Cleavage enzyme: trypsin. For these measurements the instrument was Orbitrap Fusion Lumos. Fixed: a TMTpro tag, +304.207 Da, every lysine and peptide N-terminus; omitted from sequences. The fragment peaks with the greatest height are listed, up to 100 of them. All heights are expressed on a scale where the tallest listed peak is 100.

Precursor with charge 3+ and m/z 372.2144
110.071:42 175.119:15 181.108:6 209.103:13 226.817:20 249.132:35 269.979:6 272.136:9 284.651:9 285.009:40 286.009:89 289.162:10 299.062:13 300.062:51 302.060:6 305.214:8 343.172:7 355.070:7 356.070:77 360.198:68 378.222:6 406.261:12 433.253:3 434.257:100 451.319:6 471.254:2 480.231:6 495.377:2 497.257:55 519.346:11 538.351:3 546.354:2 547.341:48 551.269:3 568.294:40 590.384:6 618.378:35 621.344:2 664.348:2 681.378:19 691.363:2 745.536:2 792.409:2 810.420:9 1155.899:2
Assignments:
  110.071 H immonium
  175.119 y1
  181.108 AH-CO internal
  209.103 AH internal
  249.132 y4^2+
  272.136 y2-NH3
  284.651 y5^2+
  289.162 y2
  305.214 whole tag
  343.172 y3-NH3
  360.198 y3
  378.222 b4^2+
  406.261 a1
  434.257 b1
  480.231 y4-NH3
  497.257 y4
  519.346 a2
  547.341 b2
  551.269 y5-NH3
  568.294 y5
  590.384 a3
  618.378 b3
  664.348 y6-NH3
  681.378 y6
Candidate sequences:
* EIAHANR | 99%
Modified residues: only the fixed ones
Chemical formula: C41[13C]7H80N14[15N]2O14
Calculated mass: 1113.6215 Da
Error: -0.2 ppm
Cleavages seen: 6 of 6
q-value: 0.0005
Observed mass: 1113.621 Da